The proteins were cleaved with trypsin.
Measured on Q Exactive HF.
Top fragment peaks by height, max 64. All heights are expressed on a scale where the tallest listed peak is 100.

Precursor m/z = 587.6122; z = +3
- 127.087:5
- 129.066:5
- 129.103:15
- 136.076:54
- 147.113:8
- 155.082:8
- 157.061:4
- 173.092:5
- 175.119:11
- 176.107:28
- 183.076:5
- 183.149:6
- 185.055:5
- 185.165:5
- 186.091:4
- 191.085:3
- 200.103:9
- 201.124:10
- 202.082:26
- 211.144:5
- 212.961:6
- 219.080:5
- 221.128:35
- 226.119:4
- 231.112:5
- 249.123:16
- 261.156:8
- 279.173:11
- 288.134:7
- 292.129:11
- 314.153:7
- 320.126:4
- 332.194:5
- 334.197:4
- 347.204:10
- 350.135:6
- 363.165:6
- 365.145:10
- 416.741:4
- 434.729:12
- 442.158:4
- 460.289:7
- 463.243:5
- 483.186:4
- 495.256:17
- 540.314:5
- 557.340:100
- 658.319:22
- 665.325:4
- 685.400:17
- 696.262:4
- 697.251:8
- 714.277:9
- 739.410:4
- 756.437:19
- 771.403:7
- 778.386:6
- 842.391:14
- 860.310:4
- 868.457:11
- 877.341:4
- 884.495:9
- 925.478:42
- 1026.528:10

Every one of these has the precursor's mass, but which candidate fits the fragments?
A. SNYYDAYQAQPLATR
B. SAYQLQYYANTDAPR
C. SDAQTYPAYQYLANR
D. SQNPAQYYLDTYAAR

A

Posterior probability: 99%
Ion assignments: y1 = 175.119, y3 = 347.204, y4 = 460.289, y5 = 557.340, y5++ = 279.173, y6 = 685.400, y7 = 756.437, y8 = 884.495, b2 = 202.082, b3 = 365.145, b6 = 714.277, b7 = 877.341, y5-NH3 = 540.314, y6-H2O++ = 334.197, y7-NH3 = 739.410, b2-NH3 = 185.055, b6-H2O = 696.262, b6-NH3 = 697.251, b7-NH3 = 860.310, internal AT-H2O = 155.082, internal AT = 173.092, internal PL-CO = 183.149, internal QA = 200.103, internal PL = 211.144, internal QP = 226.119, internal YQ = 292.129, internal YDA = 350.135, internal AYQ = 363.165, internal YYD = 442.158, Y immonium = 136.076
Looks chimeric with: FTGPLYYANK, charge 2, m/z 587.30; its peaks: y1 = 147.113, b2 = 249.123, y2 = 261.156, y3 = 332.194, y4 = 495.256, y5 = 658.319, y6 = 771.403, y7 = 868.457, y8 = 925.478, y9 = 1026.528